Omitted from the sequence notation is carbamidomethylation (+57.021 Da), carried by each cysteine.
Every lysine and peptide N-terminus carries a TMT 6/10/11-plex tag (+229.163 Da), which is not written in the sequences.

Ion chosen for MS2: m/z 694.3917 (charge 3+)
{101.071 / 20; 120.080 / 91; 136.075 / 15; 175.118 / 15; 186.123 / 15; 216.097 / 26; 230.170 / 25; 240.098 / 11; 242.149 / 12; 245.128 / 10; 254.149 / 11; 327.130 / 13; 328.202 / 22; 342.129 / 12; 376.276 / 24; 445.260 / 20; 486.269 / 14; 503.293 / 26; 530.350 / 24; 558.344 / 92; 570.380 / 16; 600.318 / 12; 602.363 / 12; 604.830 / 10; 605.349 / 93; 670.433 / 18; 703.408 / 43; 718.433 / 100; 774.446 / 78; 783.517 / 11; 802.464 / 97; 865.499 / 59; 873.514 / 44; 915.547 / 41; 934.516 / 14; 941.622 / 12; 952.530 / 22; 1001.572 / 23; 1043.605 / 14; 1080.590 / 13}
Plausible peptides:
* LFDIFSQQVATVIQSR [99%]
Precursor mass error: +0.6 ppm
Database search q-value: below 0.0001
Protein's organism: Felis catus
Observed mass: 2080.153 Da
Residues the ladder does not order: L1-D3, I13-S15
Peak identities:
  101.071 immonium Q
  120.080 immonium F
  175.118 y1
  216.097 internal SQ
  230.170 tag ion
  242.149 internal IQ
  486.269 y4-NH3
  503.293 y4
  600.318 y11-NH3++
  602.363 y5
  605.349 b3
  703.408 y6
  718.433 b4
  774.446 y7
  865.499 b5
  873.514 y8
  934.516 b6-H2O
  952.530 b6
  1001.572 y9
  1080.590 b7

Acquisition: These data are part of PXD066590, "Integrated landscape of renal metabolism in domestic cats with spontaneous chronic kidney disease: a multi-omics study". Origin (species): Felis catus. Sample details: material: kidney cortex. Digestion: trypsin. What were the spectra measured on? Orbitrap Fusion Lumos.